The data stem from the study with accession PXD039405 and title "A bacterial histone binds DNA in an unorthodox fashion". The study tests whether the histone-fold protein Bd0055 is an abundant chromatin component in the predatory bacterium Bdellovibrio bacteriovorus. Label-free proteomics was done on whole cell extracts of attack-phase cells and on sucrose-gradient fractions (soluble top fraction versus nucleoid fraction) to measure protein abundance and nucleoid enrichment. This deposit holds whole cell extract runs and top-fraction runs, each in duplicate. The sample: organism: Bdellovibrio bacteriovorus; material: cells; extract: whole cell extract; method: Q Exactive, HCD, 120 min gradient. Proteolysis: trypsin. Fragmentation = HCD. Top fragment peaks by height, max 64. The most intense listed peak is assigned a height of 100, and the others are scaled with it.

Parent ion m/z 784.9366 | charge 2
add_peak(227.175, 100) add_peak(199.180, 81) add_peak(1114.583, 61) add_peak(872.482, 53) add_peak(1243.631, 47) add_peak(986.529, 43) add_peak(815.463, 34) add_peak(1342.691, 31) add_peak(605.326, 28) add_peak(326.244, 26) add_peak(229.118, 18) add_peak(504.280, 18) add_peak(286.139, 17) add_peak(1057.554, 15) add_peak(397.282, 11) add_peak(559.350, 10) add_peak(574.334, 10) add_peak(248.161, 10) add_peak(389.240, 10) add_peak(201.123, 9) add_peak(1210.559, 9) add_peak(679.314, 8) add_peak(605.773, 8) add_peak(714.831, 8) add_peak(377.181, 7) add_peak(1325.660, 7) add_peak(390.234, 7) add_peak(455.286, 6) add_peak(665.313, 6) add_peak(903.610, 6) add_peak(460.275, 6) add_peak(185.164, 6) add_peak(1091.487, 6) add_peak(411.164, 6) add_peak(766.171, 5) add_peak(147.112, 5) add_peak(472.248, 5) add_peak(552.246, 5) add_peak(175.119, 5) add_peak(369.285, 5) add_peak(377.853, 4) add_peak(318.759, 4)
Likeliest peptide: IIVEGANGPITNAATK, 0.99
Calculated monoisotopic mass: 1567.8570 Da
Cleavages seen: 12 of 15
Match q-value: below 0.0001
Species: Bdellovibrio bacteriovorus
Neutral mass: 1567.859 Da
Residues whose order the peaks leave open: P9-I10
Assigned peaks:
* 147.11 = y(1)
* 248.16 = y(2)
* 390.23 = y(4)
* 504.28 = y(5)
* 605.33 = y(6)
* 815.46 = y(8)
* 872.48 = y(9)
* 986.53 = y(10)
* 1057.55 = y(11)
* 1114.58 = y(12)
* 1243.63 = y(13)
* 1342.69 = y(14)
* 227.18 = b(2)
* 326.24 = b(3)
* 455.29 = b(4)
* 1325.66 = y(14)-NH3
* 199.18 = a(2)
* 201.12 = int VE-CO
* 229.12 = int VE
* 286.14 = int VEG